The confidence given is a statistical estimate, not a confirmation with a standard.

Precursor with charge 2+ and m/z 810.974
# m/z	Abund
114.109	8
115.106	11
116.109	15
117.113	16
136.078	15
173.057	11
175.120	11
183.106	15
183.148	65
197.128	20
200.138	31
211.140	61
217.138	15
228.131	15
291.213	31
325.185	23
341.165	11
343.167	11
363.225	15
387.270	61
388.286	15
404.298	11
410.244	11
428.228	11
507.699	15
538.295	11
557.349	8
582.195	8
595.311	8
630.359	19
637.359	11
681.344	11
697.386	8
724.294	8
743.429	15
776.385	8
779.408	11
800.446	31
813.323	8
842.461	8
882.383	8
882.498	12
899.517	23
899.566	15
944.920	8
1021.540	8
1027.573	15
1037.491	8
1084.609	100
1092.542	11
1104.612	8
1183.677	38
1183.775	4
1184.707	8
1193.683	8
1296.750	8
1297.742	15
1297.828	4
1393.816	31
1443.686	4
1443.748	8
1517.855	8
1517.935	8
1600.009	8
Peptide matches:
1. NLPLVGQVGLGADLVR | 0.99
Mods: none; Formula: C72H125N21O21; Cleavages seen: 11 of 15; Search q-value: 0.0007; Order taken from the database: N1-L2, G11-D13, L14-V15
Interpreted peaks: 1084.61 (y11), 183.15 (int LP-28), 387.27 (y3), 211.14 (int LP), 1183.68 (y12), 200.14 (a2), 800.45 (y8), 1393.82 (y14), 899.52 (y9), 325.19 (b3), 630.36 (y6), 228.13 (b2), 743.43 (y7), 1027.57 (y10), 882.50 (y9-17), 175.12 (y1), 697.39 (y14^2), 1296.75 (y13)

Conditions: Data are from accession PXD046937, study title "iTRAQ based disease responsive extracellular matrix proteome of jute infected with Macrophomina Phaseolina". Sample source (organism): Corchorus olitorius. Protease for the digest: trypsin. Instrument | TripleTOF 6600.